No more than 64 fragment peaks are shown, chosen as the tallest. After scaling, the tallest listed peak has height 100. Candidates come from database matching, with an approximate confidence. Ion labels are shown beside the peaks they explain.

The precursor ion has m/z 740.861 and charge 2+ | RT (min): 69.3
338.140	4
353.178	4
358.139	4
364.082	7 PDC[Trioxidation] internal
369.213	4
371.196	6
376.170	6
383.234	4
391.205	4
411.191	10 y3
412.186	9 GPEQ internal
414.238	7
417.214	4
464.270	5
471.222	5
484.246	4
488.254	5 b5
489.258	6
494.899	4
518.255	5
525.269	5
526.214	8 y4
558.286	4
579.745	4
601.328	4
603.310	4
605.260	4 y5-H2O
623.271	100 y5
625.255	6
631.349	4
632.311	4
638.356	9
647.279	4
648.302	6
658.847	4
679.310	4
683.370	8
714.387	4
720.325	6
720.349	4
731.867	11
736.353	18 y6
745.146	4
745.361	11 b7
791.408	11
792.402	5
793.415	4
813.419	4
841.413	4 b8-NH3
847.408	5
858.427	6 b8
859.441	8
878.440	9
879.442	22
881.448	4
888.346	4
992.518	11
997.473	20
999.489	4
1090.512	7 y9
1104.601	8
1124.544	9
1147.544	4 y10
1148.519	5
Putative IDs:
1) GYLGPEQLPDC[Trioxidation]LK, probability 0.80
Observed mass: 1479.707 Da

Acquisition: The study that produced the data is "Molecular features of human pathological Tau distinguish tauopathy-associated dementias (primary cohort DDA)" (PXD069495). Sample organism: Homo sapiens. Protease used: trypsin. Mass spectrometer: timsTOF Pro.